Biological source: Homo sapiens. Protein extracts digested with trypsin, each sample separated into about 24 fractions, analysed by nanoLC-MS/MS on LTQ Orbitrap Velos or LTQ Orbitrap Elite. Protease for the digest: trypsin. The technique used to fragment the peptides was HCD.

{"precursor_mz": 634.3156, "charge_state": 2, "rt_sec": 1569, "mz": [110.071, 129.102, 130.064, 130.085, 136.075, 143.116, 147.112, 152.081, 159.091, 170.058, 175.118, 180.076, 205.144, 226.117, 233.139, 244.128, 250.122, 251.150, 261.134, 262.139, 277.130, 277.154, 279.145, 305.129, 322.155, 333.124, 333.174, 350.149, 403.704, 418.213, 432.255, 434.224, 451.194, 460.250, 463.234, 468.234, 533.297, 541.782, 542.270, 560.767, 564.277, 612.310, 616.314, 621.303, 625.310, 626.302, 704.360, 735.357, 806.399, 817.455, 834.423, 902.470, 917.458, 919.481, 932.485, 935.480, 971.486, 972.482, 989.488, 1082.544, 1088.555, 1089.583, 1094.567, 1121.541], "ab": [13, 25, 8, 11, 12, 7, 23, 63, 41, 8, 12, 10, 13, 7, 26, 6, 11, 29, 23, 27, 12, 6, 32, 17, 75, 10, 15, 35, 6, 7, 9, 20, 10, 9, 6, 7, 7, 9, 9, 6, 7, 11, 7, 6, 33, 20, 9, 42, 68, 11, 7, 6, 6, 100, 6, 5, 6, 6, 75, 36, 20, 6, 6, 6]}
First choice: [Acetyl]-HVGDLGNVTADK (confidence 0.99)
Matched intensity: 44%; Cleavages seen: 11 of 11; Species: Homo sapiens; Observed mass: 1266.617 Da; Order taken from the database: none
Peak assignments: [(110.071, "imm H"), (129.102, "y1-H2O"), (130.085, "y1-NH3"), (147.112, "y1"), (152.081, "a1"), (180.076, "b1"), (244.128, "y2-H2O"), (251.150, "a2"), (261.134, "b2-H2O"), (262.139, "y2"), (279.145, "b2"), (333.174, "y3"), (434.224, "y4"), (451.194, "b4"), (468.234, "b9++"), (533.297, "y5"), (564.277, "b5"), (621.303, "b6"), (625.310, "precursor-H2O++"), (704.360, "y7"), (817.455, "y8"), (834.423, "b8"), (917.458, "b9-H2O"), (932.485, "y9"), (971.486, "y10-H2O"), (972.482, "y10-NH3"), (989.488, "y10"), (1088.555, "y11"), (1121.541, "b11")]